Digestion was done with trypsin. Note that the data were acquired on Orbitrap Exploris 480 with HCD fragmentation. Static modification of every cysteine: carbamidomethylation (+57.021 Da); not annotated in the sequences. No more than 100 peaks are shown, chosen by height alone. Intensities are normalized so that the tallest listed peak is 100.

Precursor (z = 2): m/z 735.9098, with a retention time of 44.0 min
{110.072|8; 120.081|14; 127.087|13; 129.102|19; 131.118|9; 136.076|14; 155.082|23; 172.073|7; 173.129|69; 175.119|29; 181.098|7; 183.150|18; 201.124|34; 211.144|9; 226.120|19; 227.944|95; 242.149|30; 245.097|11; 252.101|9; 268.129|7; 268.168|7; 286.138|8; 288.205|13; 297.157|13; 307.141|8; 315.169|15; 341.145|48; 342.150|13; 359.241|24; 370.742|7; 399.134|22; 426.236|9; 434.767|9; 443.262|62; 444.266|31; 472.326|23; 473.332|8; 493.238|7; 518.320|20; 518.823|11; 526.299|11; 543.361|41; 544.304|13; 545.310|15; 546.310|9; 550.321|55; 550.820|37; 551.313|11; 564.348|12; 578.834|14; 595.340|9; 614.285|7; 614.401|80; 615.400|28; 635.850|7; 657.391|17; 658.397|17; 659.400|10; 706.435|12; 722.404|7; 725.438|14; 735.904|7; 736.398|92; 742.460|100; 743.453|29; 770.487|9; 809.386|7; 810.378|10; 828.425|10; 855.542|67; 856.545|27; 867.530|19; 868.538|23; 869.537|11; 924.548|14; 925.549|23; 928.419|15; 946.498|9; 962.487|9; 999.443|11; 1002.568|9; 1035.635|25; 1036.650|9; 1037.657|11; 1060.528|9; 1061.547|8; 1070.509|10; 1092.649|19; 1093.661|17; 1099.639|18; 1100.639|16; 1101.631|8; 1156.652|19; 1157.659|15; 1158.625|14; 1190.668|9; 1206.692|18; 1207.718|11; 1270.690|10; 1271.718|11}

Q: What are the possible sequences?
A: SINGPM(ox)LQAALALR
Conf.: 99%

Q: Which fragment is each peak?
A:
173.129: a_2
175.119: y_1
201.124: b_2
288.205: y_2
297.157: b_3-H2O
315.169: b_3
359.241: y_3
472.326: y_4
473.332: y_4 isotope
518.320: y_10-CH4SO^2
518.823: y_10-CH4SO^2 isotope
543.361: y_5
550.321: y_10^2
550.820: y_10^2 isotope
578.834: y_11^2
614.401: y_6
615.400: y_6 isotope
635.850: y_12^2
725.438: y_7-NH3
742.460: y_7
855.542: y_8
856.545: y_8 isotope
1002.568: y_9
1035.635: y_10-CH4SO
1092.649: y_11-CH4SO
1093.661: y_11-CH4SO isotope
1099.639: y_10
1100.639: y_10 isotope
1156.652: y_11
1157.659: y_11 isotope
1206.692: y_12-CH4SO
1270.690: y_12
Another precursor seems to contribute: LQVNAGDQPGADLGPLITPQAK, 3+, precursor 735.06. Ions: b_2 242.149, y_4 443.262, b_5 526.299, y_6 657.391, y_8 867.530, y_9 924.548